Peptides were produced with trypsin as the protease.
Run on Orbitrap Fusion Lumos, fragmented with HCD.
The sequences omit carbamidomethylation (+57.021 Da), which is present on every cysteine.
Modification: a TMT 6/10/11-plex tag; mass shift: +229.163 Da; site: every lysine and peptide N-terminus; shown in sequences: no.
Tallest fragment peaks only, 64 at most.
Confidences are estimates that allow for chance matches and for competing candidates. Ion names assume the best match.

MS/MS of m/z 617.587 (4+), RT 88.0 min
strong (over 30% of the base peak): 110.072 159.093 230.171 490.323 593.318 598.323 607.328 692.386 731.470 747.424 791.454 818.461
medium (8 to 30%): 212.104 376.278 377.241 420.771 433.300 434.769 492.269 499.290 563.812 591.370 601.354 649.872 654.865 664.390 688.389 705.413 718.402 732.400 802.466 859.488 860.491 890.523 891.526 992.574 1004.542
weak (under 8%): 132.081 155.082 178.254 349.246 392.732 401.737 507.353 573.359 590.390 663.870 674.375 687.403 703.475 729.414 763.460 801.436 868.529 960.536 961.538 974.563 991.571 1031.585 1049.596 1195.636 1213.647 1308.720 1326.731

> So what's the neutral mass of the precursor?
2466.319 Da, where the mass equals 4 times (m/z − 1.00728).

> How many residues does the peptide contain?
16 residues in total.

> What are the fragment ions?
y1 = 376.278 | y4 = 747.424 | y5 = 818.461 | y6 = 1004.542 | b1 = 377.241 | b2 = 490.323 | b4 = 731.470 | b5 = 868.529 | b5^2 = 434.769 | b6^2 = 499.290 | b7^2 = 563.812 | b8 = 1213.647 | b8^2 = 607.328 | b9 = 1326.731 | b9^2 = 663.870 | b10^2 = 732.400 | y4-H2O = 729.414 | y5-NH3 = 801.436 | b3-NH3 = 601.354 | b8-H2O = 1195.636 | b8-H2O^2 = 598.323 | b9-H2O = 1308.720 | b9-H2O^2 = 654.865 | a1 = 349.246 | a3 = 590.390 | a4 = 703.475 | immonium H = 110.072 | immonium W = 159.093 | tag ion = 230.171

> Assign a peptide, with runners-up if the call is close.
FIQLHEESIHWAEQNK
How sure: 99%